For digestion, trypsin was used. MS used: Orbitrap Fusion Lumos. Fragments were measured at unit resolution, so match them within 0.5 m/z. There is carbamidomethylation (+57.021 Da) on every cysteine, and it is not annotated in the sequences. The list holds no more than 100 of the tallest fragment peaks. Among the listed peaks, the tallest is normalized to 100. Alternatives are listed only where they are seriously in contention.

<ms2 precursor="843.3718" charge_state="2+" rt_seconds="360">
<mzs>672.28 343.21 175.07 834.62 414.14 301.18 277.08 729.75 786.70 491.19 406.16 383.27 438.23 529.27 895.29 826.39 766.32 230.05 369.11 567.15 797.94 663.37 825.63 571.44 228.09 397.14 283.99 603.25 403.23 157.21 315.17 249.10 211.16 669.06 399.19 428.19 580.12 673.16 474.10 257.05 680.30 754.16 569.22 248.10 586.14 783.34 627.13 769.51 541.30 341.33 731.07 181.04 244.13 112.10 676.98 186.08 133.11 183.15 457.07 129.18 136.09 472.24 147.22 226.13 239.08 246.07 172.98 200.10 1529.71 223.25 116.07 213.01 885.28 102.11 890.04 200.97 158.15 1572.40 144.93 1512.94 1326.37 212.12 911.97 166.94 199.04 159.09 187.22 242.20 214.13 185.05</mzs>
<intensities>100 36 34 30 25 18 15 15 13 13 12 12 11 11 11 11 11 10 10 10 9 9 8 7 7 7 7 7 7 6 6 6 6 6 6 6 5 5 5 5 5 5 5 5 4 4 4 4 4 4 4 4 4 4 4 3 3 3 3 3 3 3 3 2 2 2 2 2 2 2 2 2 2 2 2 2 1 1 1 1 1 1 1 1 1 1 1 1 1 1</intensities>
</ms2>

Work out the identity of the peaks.
175.07 y1 +R
491.19 y3 +CR
783.34 y5 +YE
580.12 y8(2+) +SCE
672.28 y10(2+) +AL
729.75 y11(2+) +D
786.70 y12(2+) +N
228.09 b2 +IN
343.21 b3 +D
414.14 b4 +A
474.10 y3-NH3
603.25 y4-NH3
766.32 y5-NH3
895.29 y6-NH3
663.37 y10-H2O(2+)
211.16 b2-NH3
397.14 b4-NH3
200.10 a2
315.17 a3
834.62 parent-H2O(2+)
136.09 immonium Y

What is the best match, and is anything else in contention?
{"INDALSCEYECRR": "99%"}

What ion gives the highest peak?
mz=672.28; ion=y10(2+); description=the last 10 residues (ALSCEYECRR), charge 2+

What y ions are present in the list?
y1, y3, y5, y8, y10, y11 and y12.